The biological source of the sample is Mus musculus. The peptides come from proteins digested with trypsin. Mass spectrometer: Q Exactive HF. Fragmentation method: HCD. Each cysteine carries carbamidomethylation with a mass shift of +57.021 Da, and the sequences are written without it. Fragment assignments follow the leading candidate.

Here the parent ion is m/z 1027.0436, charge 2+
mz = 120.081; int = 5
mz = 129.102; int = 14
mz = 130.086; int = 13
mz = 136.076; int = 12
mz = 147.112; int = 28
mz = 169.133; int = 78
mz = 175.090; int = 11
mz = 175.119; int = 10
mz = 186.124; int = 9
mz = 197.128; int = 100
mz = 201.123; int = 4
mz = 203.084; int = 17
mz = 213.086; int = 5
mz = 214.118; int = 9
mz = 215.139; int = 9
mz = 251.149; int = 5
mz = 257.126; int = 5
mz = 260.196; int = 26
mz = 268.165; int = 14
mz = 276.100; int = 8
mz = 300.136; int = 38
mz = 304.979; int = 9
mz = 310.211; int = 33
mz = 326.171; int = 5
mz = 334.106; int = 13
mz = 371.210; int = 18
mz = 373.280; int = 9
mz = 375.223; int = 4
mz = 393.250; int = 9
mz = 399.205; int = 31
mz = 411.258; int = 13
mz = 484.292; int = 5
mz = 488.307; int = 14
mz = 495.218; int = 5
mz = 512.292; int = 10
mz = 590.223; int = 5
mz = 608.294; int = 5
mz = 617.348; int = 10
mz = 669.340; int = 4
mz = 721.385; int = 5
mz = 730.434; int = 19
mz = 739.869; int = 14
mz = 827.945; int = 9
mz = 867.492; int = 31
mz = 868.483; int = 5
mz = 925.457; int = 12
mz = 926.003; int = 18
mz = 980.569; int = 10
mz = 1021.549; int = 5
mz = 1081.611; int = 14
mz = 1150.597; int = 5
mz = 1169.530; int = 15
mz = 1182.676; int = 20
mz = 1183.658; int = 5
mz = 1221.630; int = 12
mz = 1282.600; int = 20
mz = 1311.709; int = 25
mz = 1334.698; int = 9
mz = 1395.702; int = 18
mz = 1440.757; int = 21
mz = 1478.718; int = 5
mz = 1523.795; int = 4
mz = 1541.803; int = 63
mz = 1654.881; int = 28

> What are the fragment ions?
  129.10 y1-H2O
  130.09 y1-NH3
  147.11 y1
  169.13 PV-CO internal
  175.09 a2
  197.13 PV internal
  203.08 b2
  215.14 IT internal
  251.15 LH internal
  260.20 y2
  268.17 APV internal
  300.14 b3
  310.21 PVI internal
  371.21 a4
  373.28 y3
  399.21 b4
  411.26 PVIT internal
  484.29 a5
  488.31 y4
  495.22 HLED internal
  512.29 b5
  617.35 y5
  669.34 PVITEE internal
  730.43 y6
  827.95 y14++
  867.49 y7
  868.48 y15-H2O++
  926.00 y16++
  980.57 y8
  1081.61 y9
  1182.68 y10
  1311.71 y11
  1440.76 y12
  1523.80 y13-H2O
  1541.80 y13
  1654.88 y14

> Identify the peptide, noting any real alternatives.
MAPVITEETTLHLEDIIK
Confidence: 0.99
Runners-up: n/a

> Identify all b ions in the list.
b2, b3, b4 and b5.